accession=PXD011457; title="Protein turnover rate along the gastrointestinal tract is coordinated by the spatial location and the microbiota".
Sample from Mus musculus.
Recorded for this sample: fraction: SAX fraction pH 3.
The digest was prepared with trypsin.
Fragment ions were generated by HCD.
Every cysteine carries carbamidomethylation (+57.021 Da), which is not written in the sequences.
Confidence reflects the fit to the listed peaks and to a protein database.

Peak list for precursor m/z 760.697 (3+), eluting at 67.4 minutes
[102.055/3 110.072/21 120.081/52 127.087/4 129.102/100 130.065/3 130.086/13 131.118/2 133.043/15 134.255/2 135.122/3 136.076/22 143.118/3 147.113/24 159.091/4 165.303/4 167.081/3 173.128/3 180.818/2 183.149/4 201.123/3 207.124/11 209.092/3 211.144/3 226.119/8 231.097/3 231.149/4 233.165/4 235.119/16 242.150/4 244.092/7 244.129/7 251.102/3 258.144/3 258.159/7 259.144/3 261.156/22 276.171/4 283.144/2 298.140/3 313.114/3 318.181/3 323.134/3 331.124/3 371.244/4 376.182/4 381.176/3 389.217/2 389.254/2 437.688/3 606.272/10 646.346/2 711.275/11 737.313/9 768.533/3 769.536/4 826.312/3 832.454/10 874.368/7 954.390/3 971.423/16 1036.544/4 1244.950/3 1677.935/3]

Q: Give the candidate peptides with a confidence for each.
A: KFIQDSIFGLCPHMTEDNK - firm, 99%

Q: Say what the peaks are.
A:
147.113: y1
261.156: y2
376.182: y3
606.272: y5
737.313: y6
874.368: y7
437.688: y7++
971.423: y8
276.171: b2
389.254: b3
832.454: b7
1036.544: b9
129.102: y1-H2O
130.086: y1-NH3
244.129: y2-NH3
954.390: y8-NH3
258.159: b2-H2O
259.144: b2-NH3
371.244: b3-H2O
173.128: int(SI-CO)
201.123: int(SI)
207.124: int(PH-CO)
231.097: int(TE)
235.119: int(PH)
242.150: int(IQ)
244.092: int(QD)
313.114: int(QDS-H2O)
318.181: int(IFG)
331.124: int(QDS)
389.217: int(FIQ)
711.275: int(PHMTED)
102.055: imm E
110.072: imm H
120.081: imm F
133.043: imm C(cam)

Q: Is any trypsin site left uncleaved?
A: 1 missed: after K1.

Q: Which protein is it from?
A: Protein disulfide-isomerase A3 (Pdia3, P27773), residues 234 to 252.